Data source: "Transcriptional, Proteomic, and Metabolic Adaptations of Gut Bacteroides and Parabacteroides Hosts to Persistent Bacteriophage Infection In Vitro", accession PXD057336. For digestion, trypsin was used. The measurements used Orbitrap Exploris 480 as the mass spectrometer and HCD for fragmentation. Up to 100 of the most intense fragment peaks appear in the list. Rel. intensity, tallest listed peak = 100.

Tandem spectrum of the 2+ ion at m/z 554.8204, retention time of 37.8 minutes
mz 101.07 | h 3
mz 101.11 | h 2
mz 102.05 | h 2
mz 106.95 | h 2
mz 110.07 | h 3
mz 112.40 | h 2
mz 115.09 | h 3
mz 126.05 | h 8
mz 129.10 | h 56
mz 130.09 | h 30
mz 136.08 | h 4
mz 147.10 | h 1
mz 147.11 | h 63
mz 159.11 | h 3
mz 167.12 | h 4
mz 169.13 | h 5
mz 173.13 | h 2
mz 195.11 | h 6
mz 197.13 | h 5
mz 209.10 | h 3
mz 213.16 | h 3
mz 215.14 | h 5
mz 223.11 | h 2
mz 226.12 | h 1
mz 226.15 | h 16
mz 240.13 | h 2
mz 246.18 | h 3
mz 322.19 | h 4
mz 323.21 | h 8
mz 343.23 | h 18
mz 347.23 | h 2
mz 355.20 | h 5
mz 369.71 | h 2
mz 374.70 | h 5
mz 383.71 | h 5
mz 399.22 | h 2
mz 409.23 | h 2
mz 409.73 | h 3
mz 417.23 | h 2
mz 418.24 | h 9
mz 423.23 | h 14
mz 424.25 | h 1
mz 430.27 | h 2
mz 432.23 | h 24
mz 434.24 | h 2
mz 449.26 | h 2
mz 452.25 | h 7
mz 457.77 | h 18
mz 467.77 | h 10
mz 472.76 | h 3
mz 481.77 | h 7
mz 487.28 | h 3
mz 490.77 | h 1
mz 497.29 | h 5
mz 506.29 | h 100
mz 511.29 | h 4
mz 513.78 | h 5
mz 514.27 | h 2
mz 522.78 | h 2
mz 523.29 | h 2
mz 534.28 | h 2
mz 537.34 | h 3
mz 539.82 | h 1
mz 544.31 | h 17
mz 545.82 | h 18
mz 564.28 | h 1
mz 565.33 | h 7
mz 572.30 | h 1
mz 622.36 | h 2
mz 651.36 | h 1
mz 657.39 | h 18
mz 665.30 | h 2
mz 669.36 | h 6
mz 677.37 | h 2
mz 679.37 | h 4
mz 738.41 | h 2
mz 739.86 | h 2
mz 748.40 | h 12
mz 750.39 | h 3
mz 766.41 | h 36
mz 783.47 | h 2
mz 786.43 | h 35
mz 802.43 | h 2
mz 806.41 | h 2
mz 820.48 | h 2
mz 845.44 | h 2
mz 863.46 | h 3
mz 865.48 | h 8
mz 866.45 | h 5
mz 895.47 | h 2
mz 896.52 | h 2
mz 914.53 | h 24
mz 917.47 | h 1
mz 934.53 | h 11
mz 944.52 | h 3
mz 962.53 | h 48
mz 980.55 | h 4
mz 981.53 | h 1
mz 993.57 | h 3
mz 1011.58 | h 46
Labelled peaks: y10^2 = 506.29; y1 = 147.11; y1-H2O = 129.10; b10 = 962.53; y10 = 1011.58; b8 = 766.41; y8 = 786.43; y1-NH3 = 130.09; b9^2 = 432.23; y9 = 914.53; y3 = 343.23; y9^2 = 457.77; parent-H2O^2 = 545.82; y7 = 657.39; y6 = 544.31; internal-PK = 226.15; b9-H2O^2 = 423.23; b8-H2O = 748.40; a10 = 934.53; b3 = 323.21; b4 = 452.25; b10^2 = 481.77; b5 = 565.33; b2 = 195.11; internal-PKE = 355.20; b8^2 = 383.71; b8-H2O^2 = 374.70; y10-H2O^2 = 497.29; internal-PV-CO = 169.13; internal-PV = 197.13; b7 = 679.37; a2 = 167.12; b10-H2O = 944.52; y2 = 246.18; a5 = 537.34; b10-H2O^2 = 472.76; y5 = 487.28; y10-H2O = 993.57; b9 = 863.46; y4 = 430.27; b4-H2O = 434.24; E immonium = 102.05; b6 = 622.36; K immonium = 101.11; y9-NH3^2 = 449.26; y9-H2O = 896.52
Proposed peptide: PPKEIGGSPVK [confident]
Modified residues: none
Calculated mass: 1107.6288 Da
Precursor mass error: -2.3 ppm
Backbone bonds with an ion: 10 of 10